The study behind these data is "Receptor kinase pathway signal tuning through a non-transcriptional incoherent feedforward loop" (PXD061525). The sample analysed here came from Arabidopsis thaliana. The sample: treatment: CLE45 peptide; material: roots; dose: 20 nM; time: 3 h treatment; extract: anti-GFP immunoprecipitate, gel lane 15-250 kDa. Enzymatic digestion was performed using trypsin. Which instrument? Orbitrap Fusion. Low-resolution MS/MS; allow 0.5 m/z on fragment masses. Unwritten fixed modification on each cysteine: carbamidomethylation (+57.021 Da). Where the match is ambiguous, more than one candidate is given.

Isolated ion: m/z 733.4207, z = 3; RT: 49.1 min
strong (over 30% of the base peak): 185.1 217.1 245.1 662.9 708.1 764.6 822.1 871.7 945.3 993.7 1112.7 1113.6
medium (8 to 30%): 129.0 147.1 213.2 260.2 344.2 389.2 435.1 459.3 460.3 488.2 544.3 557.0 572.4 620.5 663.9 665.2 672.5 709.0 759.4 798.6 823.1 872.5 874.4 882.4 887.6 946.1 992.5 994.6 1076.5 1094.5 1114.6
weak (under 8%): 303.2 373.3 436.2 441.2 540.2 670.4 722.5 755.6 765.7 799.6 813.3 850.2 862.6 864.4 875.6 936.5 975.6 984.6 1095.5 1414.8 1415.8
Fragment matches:
y10 1112.7
y16 2+ 871.7
y15 2+ 822.1
y17 2+ 945.3
y10 M+1 1113.6
y18 3+ 662.9
y18 2+ 993.7
a2 185.1
y13 2+ 708.1
y14 2+ 764.6
y10 2+ 557.0
y6 672.5
y7 759.4
y1-H2O 129.0
b2 213.2
y2 260.2
y8 887.6
y1 147.1
y18-H2O 2+ 984.6
y13 1414.8
y13 M+1 1415.8
y3 373.3
y16-H2O 2+ 862.6
Plausible peptides:
  VLPFVDISSKPQQSPTTLLK [0.99]
Modifications: none
Molecular formula: C101H168N24O30
Theoretical neutral mass: 2197.2358 Da
Precursor error: +2.0 ppm
Explained intensity: 58%
Cleavages seen: 13 of 19
Residues whose order the peaks leave open: V1-L2, S8-K10, P11-Q12, P15-T17